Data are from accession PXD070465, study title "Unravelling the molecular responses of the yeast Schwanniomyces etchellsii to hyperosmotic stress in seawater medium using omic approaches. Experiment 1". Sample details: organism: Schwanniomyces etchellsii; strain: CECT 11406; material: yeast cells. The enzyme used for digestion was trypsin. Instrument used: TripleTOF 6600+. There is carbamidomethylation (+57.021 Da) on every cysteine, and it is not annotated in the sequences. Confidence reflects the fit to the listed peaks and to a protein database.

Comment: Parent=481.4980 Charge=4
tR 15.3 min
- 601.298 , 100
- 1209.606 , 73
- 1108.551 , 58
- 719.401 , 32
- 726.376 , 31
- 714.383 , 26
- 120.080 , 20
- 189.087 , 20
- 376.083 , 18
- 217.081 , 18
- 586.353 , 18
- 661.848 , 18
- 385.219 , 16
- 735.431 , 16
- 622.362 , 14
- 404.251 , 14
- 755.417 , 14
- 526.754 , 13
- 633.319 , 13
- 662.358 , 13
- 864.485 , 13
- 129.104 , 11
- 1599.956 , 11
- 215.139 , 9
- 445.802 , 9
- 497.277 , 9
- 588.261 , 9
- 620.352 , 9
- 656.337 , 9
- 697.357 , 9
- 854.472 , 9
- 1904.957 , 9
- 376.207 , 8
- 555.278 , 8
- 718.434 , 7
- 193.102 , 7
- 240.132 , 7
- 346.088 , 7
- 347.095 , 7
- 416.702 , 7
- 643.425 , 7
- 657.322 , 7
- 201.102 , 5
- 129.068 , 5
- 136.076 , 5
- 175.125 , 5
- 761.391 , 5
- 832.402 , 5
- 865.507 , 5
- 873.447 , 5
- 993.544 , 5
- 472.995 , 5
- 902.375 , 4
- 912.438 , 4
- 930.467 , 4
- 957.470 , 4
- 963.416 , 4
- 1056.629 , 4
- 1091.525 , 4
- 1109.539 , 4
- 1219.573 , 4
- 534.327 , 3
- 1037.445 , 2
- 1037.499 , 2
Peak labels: 404.251 (y3), 622.362 (y5), 735.431 (y6), 864.485 (y7), 993.544 (y8), 1108.551 (y9), 1209.606 (y10), 661.848 (y11²⁺), 385.219 (b3), 601.298 (b5), 714.383 (b6), 930.467 (b8), 129.104 (y1-H2O), 1091.525 (y9-NH3), 240.132 (b2-NH3), 120.080 (b2-H2O²⁺), 697.357 (b6-NH3), 912.438 (b8-H2O), 189.087 (int TD-CO), 215.139 (int LT), 217.081 (int TD)
Matches:
#1 KQQTDLTDEELAFKEK: 0.99
Chemical formula: C83H135N21O31
Backbone bonds with an ion: 9 of 15
Observed mass: 1921.963 Da